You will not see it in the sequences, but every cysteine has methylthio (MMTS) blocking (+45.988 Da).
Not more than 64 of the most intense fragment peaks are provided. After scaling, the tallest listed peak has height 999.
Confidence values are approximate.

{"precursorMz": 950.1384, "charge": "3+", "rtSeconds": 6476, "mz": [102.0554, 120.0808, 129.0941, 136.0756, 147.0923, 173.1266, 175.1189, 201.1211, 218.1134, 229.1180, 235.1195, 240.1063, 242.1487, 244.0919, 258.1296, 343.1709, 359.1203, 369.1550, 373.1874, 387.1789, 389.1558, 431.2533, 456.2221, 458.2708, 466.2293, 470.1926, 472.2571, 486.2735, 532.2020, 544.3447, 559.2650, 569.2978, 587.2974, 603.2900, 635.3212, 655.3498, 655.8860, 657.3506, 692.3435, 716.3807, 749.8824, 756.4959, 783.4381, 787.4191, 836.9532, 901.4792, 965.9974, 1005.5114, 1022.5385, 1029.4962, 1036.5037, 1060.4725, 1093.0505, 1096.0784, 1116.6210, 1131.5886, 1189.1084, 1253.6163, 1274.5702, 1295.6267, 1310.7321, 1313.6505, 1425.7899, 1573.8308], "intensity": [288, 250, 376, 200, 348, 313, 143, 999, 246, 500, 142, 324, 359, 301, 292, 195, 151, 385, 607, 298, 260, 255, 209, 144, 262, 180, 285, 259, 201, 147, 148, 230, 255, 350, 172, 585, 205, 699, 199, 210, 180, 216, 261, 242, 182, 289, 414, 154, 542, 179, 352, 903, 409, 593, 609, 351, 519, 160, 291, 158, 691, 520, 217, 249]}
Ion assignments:
- imm(E), 102.0554
- imm(F), 120.0808
- imm(Y), 136.0756
- a2, 201.1211
- b2, 229.1180
- internal NED, 359.1203
- y5, 655.3498
- y6, 783.4381
- y13^2, 787.4191
- y14^2, 836.9532
- y15^2, 901.4792
- y16^2, 965.9974
- y17^2, 1022.5385
- y18^2, 1096.0784
- y9, 1116.6210
- y19^2, 1131.5886
- y20^2, 1189.1084
- y21^2, 1253.6163
- y13, 1573.8308
Best match: VENEDAFLEEVAEEKPHVKPYFTK
Certainty: very high
Chemical formula: C130H194N30O42; Monoisotopic mass: 2847.3967 Da; Error: -1.2 ppm; Bonds covered: 13 of 23; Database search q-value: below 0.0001; Observed mass: 2847.393 Da

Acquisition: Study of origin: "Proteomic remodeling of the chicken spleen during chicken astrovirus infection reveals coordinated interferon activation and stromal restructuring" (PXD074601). The specimen is from Gallus gallus. Peptides were produced with trypsin as the protease. The instrument was Q Exactive.